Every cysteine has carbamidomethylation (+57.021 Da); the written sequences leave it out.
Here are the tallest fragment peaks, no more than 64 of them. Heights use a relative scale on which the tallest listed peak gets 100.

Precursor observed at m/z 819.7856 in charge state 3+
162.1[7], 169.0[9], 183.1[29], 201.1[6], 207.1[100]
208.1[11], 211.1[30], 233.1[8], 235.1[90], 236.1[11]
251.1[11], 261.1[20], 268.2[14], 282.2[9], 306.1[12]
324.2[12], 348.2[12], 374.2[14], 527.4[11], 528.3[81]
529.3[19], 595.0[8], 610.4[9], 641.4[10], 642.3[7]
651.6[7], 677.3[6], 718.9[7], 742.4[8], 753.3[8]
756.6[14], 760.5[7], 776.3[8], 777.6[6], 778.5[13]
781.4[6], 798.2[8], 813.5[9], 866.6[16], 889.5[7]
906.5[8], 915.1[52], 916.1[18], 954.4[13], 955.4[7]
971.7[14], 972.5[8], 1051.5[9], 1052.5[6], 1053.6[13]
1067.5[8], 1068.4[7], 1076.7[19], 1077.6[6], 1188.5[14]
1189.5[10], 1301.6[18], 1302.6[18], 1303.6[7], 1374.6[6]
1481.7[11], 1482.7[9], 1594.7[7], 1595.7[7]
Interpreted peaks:
268.2	y2
528.3	y4
641.4	y5
778.5	y6
906.5	y7
1053.6	y8
527.4	y8^2+
1481.7	y12
1594.7	y13
798.2	y13^2+
866.6	y14^2+
915.1	y15^2+
610.4	y15^3+
971.7	y16^2+
1076.7	y18^2+
235.1	b2
306.1	b3
776.3	b14^2+
251.1	y2-NH3
760.5	y6-H2O
889.5	y7-NH3
207.1	a2
529.3	y4 13C
1482.7	y12 13C
1595.7	y13 13C
Proposed sequence: SFAPILPHLAEEVFQHIPYIK[+8.0142]
Reliability: confident
Other possibilities: none close
Formula: C113[13C]6H177N25[15N]2O29
Monoisotopic mass: 2456.3348 Da
Precursor mass error: +0.1 ppm
Cleavages seen: 13 of 20
Order not fixed by the main ion series: S1-F2, P4-I5, A10-V13, P18-Y19, I20-K21

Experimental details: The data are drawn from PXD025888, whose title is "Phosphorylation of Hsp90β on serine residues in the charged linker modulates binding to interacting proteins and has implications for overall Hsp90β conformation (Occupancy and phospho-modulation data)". The sample was taken from Homo sapiens. These spectra were measured on Orbitrap Fusion. Expect fragment mass errors of up to 0.5 m/z.